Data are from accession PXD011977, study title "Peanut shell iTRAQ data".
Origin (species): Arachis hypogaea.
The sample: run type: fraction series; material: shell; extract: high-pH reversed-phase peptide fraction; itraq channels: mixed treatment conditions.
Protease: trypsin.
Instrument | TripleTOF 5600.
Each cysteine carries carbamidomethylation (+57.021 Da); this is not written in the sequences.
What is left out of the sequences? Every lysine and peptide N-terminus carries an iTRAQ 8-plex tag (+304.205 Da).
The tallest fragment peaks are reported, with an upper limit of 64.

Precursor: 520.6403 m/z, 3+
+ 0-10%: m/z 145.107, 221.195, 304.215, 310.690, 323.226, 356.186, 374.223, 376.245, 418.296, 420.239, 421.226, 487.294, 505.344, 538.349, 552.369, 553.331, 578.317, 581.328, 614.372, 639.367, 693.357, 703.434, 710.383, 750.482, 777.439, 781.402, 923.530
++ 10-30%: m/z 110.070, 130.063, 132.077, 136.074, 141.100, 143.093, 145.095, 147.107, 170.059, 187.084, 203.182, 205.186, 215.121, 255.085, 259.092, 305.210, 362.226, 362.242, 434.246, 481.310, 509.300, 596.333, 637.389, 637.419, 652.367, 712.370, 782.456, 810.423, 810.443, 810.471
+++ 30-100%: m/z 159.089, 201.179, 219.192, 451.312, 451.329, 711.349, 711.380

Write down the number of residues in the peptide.
Peptide length = 8 residues.

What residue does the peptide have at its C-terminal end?
Lysine (K).

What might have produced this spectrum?
GFSDVLWK
P(correct): 99%

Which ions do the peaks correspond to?
159.089 (Imm-W); 305.210 (whole tag); 310.690 (y2-NH3++); 362.226 (b1); 451.312 (y1); 481.310 (a2); 509.300 (b2); 578.317 (b3-H2O); 596.333 (b3); 637.389 (y2); 693.357 (b4-H2O); 711.349 (b4); 750.482 (y3); 810.423 (b5); 923.530 (b6)

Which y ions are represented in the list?
y1, y2 and y3.

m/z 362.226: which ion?
What appears at m/z 362.226 is b1, namely the first residue (G), charge 1+.

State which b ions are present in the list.
b1, b2, b3, b4, b5 and b6.

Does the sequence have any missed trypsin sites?
Count: 0.